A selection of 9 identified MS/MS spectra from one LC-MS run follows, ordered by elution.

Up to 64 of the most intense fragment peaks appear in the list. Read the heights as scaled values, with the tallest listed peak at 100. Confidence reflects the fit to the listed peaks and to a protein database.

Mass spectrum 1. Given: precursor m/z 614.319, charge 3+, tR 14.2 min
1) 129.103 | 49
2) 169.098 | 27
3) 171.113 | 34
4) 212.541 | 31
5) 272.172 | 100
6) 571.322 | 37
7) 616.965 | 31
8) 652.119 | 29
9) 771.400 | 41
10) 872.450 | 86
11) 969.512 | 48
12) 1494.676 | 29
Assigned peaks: 272.172 y2 +PR | 571.322 y5 +AVE | 771.400 y7 +AE | 129.103 b2²⁺ +KK | 872.450 b9 | 969.512 b10 +P | 169.098 internal AP | 171.113 internal AV
Top hit: KKSGDDAVAPTAEAVEPR - 90%
Molecular formula: C77H129N23O29
Order not shown by the fragments: S3-A9, A12-E13, A14-E16, P17-R18

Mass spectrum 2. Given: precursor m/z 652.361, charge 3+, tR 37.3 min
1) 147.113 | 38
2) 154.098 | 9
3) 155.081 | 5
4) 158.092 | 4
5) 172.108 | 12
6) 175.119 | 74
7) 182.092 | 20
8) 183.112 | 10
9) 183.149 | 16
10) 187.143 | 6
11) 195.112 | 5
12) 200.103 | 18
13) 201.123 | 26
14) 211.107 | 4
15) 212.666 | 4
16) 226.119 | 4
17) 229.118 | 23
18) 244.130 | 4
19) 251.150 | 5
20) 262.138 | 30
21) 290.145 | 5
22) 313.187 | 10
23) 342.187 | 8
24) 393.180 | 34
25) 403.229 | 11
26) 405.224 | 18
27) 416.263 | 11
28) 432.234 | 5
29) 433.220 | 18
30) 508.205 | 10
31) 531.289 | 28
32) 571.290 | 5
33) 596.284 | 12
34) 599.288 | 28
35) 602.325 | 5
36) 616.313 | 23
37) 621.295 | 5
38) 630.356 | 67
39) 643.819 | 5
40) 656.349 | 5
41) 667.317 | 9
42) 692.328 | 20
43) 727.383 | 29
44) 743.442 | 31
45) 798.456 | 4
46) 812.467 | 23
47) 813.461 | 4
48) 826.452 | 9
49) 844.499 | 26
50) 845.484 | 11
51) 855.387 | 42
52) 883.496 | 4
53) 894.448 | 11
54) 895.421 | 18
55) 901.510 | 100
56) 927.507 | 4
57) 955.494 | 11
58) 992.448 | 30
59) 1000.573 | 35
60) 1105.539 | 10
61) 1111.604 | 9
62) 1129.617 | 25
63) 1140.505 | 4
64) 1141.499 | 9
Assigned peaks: 175.119 y1 +R | 290.145 y2 +D | 403.229 y3 +L | 531.289 y4 +Q | 630.356 y5 +V | 743.442 y6 +I | 901.510 y8 +GT | 1000.573 y9 +V | 1129.617 y10 +E | 342.187 b4 | 599.288 b6 +QE | 727.383 b7 +K | 826.452 b8 +V | 955.494 b9 +E | 883.496 y8-H2O | 158.092 a3 | 571.290 a6 | 798.456 a8 | 201.123 internal VE-CO | 211.107 internal VE-H2O | 229.118 internal VE
Top hit: AGGRQEKVEVGTIVQLDR - 99%
Molecular formula: C82H143N27O28
Order not shown by the fragments: A1-R4, Q5-E6, G11-T12
Likely interfering peptide: QALHYALDMDK (2+, m/z 652.82): 147.113 y1 | 200.103 b2 | 262.138 y2 | 313.187 b3 | 393.180 y3 | 508.205 y4 | 621.295 y5 | 692.328 y6 | 855.387 y7 | 992.448 y8 | 1105.539 y9

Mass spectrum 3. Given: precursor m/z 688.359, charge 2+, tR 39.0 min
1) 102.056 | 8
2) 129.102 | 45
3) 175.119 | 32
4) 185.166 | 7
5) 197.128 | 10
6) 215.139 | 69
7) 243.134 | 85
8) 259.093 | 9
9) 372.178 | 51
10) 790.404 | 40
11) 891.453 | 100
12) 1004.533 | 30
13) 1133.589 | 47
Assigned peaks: 175.119 y1 +R | 790.404 y7 | 891.453 y8 +T | 1004.533 y9 +I | 1133.589 y10 +E | 243.134 b2 +IE | 372.178 b3 +E | 215.139 a2 | 259.093 internal EE | 102.056 E immonium
Top hit: IEEITGTINTER - 90%
Molecular formula: C57H98N16O23
Order not shown by the fragments: I1-E2, G6-E11

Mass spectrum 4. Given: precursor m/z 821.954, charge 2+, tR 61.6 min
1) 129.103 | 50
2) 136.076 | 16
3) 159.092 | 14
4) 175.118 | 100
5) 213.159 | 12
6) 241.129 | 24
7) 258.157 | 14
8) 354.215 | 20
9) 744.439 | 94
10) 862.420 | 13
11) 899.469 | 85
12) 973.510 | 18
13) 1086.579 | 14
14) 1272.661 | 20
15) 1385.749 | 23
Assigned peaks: 175.118 y1 +R | 744.439 y7 | 973.510 y9 +ND | 1086.579 y10 +L | 1272.661 y11 +W | 1385.749 y12 +L | 258.157 b2 +TR | 899.469 b7 | 241.129 b2-NH3 | 354.215 b3-NH3 | 213.159 internal VL | 159.092 W immonium
Top hit: TRLWLNDATGQVLR - 90%
Molecular formula: C72H119N23O21
Order not shown by the fragments: T1-R2, N6-D7, A8-L13

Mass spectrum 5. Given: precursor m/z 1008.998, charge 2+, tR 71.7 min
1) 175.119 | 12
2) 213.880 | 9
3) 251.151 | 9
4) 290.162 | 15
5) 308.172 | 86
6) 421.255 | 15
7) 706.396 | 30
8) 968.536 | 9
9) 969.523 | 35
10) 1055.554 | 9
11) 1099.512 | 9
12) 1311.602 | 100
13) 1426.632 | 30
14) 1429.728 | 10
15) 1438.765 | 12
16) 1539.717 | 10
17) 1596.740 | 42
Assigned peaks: 175.119 y1 +R | 1099.512 y10 | 1311.602 y12 +PD | 1426.632 y13 +D | 1539.717 y14 +I | 1596.740 y15 +G | 308.172 b3 +GLH | 421.255 b4 +L | 706.396 b7 +GID | 290.162 b3-H2O | 251.151 internal LH
Top hit: GLHLGIDPDNTGAAAFYER - 90%
Molecular formula: C89H133N25O29
Order not shown by the fragments: G1-H3, P8-D9, N10-E18

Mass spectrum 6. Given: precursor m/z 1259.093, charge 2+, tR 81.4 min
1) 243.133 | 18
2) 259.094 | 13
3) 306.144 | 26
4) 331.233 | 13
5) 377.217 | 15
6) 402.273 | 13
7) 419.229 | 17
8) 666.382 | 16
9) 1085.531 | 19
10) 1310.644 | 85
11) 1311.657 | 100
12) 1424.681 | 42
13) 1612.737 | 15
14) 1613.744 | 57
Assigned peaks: 331.233 y3 +AIK | 402.273 y4 +A | 666.382 y6 +TY | 1310.644 y12 | 1424.681 y13 +N | 1612.737 y15 +GM | 243.133 internal LE | 259.094 internal EE | 306.144 internal TGF | 419.229 internal TGFL | 1311.657 y12 13C
Top hit: VTGFLEEEGMNPESTTETYAAIK - 90%
Molecular formula: C109H169N25O41S
Order not shown by the fragments: V1-E8, G9-M10, P12-E17, T18-Y19, A21-K23

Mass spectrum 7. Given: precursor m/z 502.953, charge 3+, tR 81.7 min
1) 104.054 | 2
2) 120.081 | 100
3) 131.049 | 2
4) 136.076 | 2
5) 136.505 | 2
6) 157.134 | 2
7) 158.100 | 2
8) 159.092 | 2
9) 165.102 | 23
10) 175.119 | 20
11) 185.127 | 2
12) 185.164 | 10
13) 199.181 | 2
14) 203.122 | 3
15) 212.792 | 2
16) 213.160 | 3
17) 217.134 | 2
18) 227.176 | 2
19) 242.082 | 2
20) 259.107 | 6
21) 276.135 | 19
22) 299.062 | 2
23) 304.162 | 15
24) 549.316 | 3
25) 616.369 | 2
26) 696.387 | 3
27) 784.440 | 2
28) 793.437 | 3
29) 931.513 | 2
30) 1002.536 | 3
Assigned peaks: 175.119 y1 +R | 304.162 y2 +E | 616.369 y10²⁺ | 276.135 b2 +FQ | 784.440 y6-NH3 | 931.513 y7-NH3 | 1002.536 y8-NH3 | 259.107 b2-NH3 | 157.134 internal IA-CO | 185.127 internal IA | 185.164 internal VI-CO | 213.160 internal VI | 120.081 F immonium
Top hit: FQVIAFLVREER - 90%
Molecular formula: C70H111N19O18
Order not shown by the fragments: F1-Q2, V3-E10

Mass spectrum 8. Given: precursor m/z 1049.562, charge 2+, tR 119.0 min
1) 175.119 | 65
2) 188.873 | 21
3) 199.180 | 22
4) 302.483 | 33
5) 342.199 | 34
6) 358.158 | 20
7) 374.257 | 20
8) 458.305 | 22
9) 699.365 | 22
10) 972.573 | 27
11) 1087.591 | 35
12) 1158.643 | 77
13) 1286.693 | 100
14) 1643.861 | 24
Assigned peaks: 175.119 y1 +R | 972.573 y8 | 1087.591 y9 +D | 1158.643 y10 +A | 1286.693 y11 +Q | 1643.861 y14 +DEI | 342.199 b3 +LLD | 699.365 b6 +IDE | 199.180 a2
Top hit: LLDIDEIQADAILQMQLR - 90%
Molecular formula: C91H156N24O30S
Order not shown by the fragments: L1-D3, D5-E6, A11-L17

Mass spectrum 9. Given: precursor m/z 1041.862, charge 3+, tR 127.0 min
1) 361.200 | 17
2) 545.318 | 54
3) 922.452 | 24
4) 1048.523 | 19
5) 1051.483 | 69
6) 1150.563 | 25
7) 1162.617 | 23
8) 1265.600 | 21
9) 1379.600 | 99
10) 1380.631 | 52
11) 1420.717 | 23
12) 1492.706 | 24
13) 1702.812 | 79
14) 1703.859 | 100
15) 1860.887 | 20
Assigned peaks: 361.200 y2 +WR | 545.318 y4 +AI | 922.452 y7 +DFD | 1051.483 y8 +E | 1150.563 y9 +V | 1265.600 y10 +D | 1379.600 y11 +N | 1492.706 y12 +I | 1702.812 y14 +PL | 1860.887 y16 +GT | 1048.523 b10 | 1420.717 b14
Top hit: TPGHNPLM[Oxidation]LALTGTPLINDVEDFDAIWR isolated at M+1 - 90%
Molecular formula: C140H216N36O43S
Order not shown by the fragments: T1-A10, L11-T12, G13-T14, P15-L16, D22-D24, A25-I26, W27-R28

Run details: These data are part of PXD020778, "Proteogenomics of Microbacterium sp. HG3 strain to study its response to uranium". Organism(s): Microbacterium sp. Sample conditions: strain: HG3. The proteins were cleaved with trypsin. Note that the instrument was Q Exactive HF.